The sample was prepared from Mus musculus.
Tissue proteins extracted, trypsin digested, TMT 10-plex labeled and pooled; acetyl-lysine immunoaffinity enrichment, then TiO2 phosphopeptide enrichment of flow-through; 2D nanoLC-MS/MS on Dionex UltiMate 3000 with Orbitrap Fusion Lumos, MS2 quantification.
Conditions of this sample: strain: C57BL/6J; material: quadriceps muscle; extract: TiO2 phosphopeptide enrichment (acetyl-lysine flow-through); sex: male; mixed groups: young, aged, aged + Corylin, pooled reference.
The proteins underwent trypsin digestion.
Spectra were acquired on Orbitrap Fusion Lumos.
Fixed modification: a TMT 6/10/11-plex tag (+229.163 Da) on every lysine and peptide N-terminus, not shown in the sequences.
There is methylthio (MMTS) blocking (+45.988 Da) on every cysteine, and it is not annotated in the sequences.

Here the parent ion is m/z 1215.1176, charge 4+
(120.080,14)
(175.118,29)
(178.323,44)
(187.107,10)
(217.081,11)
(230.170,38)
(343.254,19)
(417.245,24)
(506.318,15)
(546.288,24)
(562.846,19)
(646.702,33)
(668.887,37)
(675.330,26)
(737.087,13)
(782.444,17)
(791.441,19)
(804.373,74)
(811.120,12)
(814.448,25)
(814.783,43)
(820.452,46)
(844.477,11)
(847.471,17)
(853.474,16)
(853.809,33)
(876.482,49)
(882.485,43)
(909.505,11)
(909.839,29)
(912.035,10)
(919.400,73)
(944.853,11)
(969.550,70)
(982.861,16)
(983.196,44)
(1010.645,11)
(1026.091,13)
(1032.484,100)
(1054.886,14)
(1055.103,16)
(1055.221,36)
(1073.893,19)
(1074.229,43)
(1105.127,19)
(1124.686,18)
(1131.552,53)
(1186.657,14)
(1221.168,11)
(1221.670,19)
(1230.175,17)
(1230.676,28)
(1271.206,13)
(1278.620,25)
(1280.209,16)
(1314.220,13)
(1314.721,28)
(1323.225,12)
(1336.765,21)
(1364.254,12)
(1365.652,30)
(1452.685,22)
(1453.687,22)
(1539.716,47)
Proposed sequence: LYFKNPDKEDLGTYSVSVSDTDGVSSSFVLDEEELER
Conf.: about even, 50%
Lower-ranked matches: LYFKNPDKEDIGTYSVSVSDTDGVSSSFVLDEEELER [about even, 50%]
Neutral mass: 4856.441 Da
Fragment matches under the best match:
mz,ion
175.118,y1
417.245,y3
546.288,y4
675.330,y5
804.373,y6
919.400,y7
1032.484,y8
1131.552,y9
1278.620,y10
1365.652,y11
1452.685,y12
1539.716,y13
343.254,b1
506.318,b2
1010.645,b4
1124.686,b5
562.846,b5²⁺
1336.765,b7
668.887,b7²⁺
912.035,b9²⁺
969.550,b10²⁺
646.702,b10³⁺
1026.091,b11²⁺
1105.127,b13²⁺
737.087,b13³⁺
1186.657,b14²⁺
791.441,b14³⁺
1230.175,b15²⁺
820.452,b15³⁺
853.474,b16³⁺
1323.225,b17²⁺
882.485,b17³⁺
982.861,b20³⁺
1054.886,b22³⁺
1073.893,b23³⁺
1221.168,b15-H2O²⁺
1221.670,b15-NH3²⁺
1271.206,b16-NH3²⁺
1314.220,b17-H2O²⁺
1314.721,b17-NH3²⁺
1364.254,b18-NH3²⁺
187.107,int(SV)
217.081,int(DT)
782.444,int(YFKN)
120.080,imm F
230.170,whole tag
853.809,b16³⁺+i
983.196,b20³⁺+i
1055.221,b22³⁺+i
1074.229,b23³⁺+i
1230.676,b15²⁺+i
1453.687,y12+i